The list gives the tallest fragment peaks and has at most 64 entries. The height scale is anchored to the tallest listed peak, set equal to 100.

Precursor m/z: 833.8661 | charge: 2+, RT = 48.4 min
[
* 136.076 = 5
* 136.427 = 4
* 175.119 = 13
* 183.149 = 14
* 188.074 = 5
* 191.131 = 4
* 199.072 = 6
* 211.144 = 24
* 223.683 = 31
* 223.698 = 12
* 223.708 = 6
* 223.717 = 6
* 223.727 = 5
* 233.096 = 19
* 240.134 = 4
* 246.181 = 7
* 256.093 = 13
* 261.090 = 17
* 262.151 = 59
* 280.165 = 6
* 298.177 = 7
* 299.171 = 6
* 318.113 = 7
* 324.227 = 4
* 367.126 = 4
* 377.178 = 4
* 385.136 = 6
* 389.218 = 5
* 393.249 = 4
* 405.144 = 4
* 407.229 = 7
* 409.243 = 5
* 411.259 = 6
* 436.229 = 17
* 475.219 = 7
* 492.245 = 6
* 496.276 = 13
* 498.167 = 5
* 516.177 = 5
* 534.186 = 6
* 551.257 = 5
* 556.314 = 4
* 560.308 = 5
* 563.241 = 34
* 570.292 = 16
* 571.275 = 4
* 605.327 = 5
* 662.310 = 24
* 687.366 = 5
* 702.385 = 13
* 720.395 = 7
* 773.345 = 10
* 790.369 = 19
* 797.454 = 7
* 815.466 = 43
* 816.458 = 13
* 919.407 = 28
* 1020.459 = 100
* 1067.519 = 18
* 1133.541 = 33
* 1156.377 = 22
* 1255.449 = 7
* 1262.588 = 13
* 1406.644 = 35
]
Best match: MEGSEITEQVGEDSR [firm]
Calculated mass: 1665.7152 Da
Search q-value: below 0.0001
Protein match: NAD(P)-binding domain-containing protein (KK1_028635, A0A151S4C2)
Position in protein: 40-54
Taxon: Cajanus cajan
Peak labels: 175.12 -> y1; 233.10 -> a2; 261.09 -> b2; 262.15 -> y2; 318.11 -> b3; 377.18 -> y3; 405.14 -> b4; 516.18 -> b5-H2O; 534.19 -> b5; 563.24 -> y5; 662.31 -> y6; 773.35 -> y7-NH3; 790.37 -> y7; 919.41 -> y8; 1020.46 -> y9; 1133.54 -> y10; 1262.59 -> y11; 1406.64 -> y13

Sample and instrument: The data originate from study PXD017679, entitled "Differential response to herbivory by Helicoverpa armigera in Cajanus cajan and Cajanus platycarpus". The sample was taken from Cajanus cajan. Protein digestion was performed with trypsin. Analysis was carried out on Q Exactive HF.